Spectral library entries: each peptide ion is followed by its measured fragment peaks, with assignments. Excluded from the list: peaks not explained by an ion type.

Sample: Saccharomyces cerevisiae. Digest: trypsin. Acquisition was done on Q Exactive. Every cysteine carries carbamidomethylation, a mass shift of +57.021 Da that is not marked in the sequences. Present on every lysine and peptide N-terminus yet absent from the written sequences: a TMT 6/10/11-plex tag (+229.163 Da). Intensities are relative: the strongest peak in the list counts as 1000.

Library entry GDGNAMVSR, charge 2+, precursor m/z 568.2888
[112.087,138] immonium R-NH3
[158.093,221] y1-NH3
[175.119,617] y1
[230.171,1000] intact tag
[243.109,73] int. GNA
[245.125,191] y2-NH3
[262.151,67] y2
[287.193,98] b1
[402.220,207] b2
[459.242,66] b3
[492.260,68] y4
[545.289,71] y5-H2O
[559.286,131] prec-H2O++
[563.298,59] y5
[573.284,552] b4
[616.326,293] a5
[644.321,895] b5
[734.362,663] y7
[747.366,213] a6
[775.362,696] b6
[849.389,58] y8
[874.431,111] b7
Assignment confidence: confident

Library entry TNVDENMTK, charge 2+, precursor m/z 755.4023
[230.171,1000] intact tag
[303.223,102] a1
[331.219,237] b1
[376.277,247] y1
[417.266,61] a2
[445.262,181] b2
[477.326,140] y2
[516.336,135] a3
[544.330,96] b3
[608.367,94] y3
[642.334,38] b4-NH3
[659.358,355] b4
[722.410,131] y4
[746.399,72] prec-H2O++
[746.890,63] prec-NH3++
[760.404,41] a5
[788.401,134] b5
[833.441,38] y5-H2O
[851.451,158] y5
[902.445,161] b6
[966.476,155] y6
[1033.483,48] b7
[1179.589,57] y8
Assignment confidence: confident

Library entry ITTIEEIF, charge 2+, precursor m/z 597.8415
[120.081,351] immonium F
[166.087,207] y1
[187.145,10] int. TI-CO
[197.129,51] int. TI-H2O
[215.140,74] int. TI
[230.171,202] intact tag
[231.098,19] int. EE-CO
[241.083,101] int. EE-H2O
[243.135,35] int. IE
[259.093,90] int. EE
[279.171,59] y2
[315.260,125] a1
[343.255,241] b1
[426.293,32] b2-H2O
[444.303,179] b2
[517.356,65] a3
[527.341,195] b3-H2O
[545.351,702] b3
[630.440,143] a4
[640.425,121] b4-H2O
[658.436,522] b4
[759.484,148] a5
[769.470,14] b5-H2O
[787.478,1000] b5
[888.527,164] a6
[898.511,20] b6-H2O
[916.521,441] b6
Assignment confidence: confident

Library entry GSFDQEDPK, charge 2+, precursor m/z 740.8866
[120.081,17] immonium F
[230.171,535] intact tag
[259.198,31] a1
[287.192,59] b1
[346.230,65] a2
[374.224,89] b2
[376.276,151] y1
[473.329,1000] y2
[493.298,52] a3
[521.294,39] b3
[588.358,21] y3
[636.320,288] b4
[732.381,17] prec-NH3++
[736.386,22] a5
[764.378,59] b5
[845.455,17] y5
[865.429,37] a6
[893.422,68] b6
[990.441,20] b7-H2O
[1008.449,254] b7
Assignment confidence: confident